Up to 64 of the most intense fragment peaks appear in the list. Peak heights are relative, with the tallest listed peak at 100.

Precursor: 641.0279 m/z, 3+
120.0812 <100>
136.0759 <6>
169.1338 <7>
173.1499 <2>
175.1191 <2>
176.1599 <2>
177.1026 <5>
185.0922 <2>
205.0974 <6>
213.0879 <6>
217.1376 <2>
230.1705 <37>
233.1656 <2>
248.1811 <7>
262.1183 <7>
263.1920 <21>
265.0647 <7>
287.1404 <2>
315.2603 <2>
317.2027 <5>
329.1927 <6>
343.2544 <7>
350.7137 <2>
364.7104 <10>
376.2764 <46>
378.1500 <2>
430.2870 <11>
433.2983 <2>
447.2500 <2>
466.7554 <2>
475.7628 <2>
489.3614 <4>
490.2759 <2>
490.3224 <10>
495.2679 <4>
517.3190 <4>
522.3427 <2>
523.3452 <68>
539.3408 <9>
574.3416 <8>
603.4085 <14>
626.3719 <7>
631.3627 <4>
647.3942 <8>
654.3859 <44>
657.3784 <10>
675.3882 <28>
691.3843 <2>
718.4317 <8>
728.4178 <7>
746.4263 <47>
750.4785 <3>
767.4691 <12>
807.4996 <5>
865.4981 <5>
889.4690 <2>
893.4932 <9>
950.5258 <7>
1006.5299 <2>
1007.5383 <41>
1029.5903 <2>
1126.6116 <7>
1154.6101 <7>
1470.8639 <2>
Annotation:
376.28	y1
523.35	y2
654.39	y3
767.47	y4
317.20	b1
430.29	b2
517.32	b3
574.34	b4
675.39	b5
746.43	b6
893.49	b7
1007.54	b9
1154.61	b10
657.38	b5-H2O
728.42	b6-H2O
647.39	a5
718.43	a6
865.50	a7
1126.61	a10
177.10	internal FG-CO
205.10	internal FG
262.12	internal FGG
120.08	F immonium
230.17	whole tag
Peptide: [TMT6plex]-SLSGTAFGGFLMFK[TMT6plex] (confidence 99%)
Mods: a TMT 6/10/11-plex tag on the N-terminus and a TMT 6/10/11-plex tag on K14 | Calculated monoisotopic mass: 1920.0585 Da | Mass error: +1.8 ppm | Bond coverage: 12 of 13 | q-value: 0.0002 | Source protein: Multimerin-2 (MMRN2, Q9H8L6) | Position in protein: 935-948 | Protein's organism: Homo sapiens | Neutral mass: 1920.062 Da | Order not fixed by the main ion series: none

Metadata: In terms of species, the sample is from Homo sapiens. Experimental condition: material: lung tissue; clinical group: never-smoker lung adenocarcinoma without EGFR or ALK alteration; extract: tryptic peptides, high-pH reversed-phase fraction, global proteome; fraction: 9. Digestion: trypsin. Acquired on Q Exactive with HCD.